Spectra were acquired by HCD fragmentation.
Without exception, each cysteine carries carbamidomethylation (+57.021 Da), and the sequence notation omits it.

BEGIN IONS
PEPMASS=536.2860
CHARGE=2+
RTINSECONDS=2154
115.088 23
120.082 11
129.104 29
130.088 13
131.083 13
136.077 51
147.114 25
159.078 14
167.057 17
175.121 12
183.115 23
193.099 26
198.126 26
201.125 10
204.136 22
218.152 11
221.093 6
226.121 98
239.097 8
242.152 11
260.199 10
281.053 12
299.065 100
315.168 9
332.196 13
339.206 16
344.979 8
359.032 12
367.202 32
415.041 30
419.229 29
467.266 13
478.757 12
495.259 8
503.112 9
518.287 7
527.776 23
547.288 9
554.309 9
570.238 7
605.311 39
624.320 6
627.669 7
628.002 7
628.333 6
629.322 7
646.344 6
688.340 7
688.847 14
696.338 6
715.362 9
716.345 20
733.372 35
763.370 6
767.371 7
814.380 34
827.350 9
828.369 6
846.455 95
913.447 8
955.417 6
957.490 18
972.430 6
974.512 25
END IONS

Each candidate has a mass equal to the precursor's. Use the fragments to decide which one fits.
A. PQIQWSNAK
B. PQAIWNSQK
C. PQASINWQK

Candidate A, PQIQWSNAK.

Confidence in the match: firm, 99%
Interpreted peaks: 129.104 -> y1-H2O+, 130.088 -> y1-NH3+, 147.114 -> y1+, 198.126 -> a2+, 201.125 -> y2-NH3+, 218.152 -> y2+, 226.121 -> b2+, 242.152 -> internal QI, 315.168 -> y3-NH3+, 332.196 -> y3+, 339.206 -> b3+, 419.229 -> y4+, 467.266 -> b4+, 478.757 -> y8-H2O++, 527.776 -> precursor-NH3++, 605.311 -> y5+, 715.362 -> y6-H2O+, 716.345 -> y6-NH3+, 733.372 -> y6+, 846.455 -> y7+, 957.490 -> y8-NH3+, 974.512 -> y8+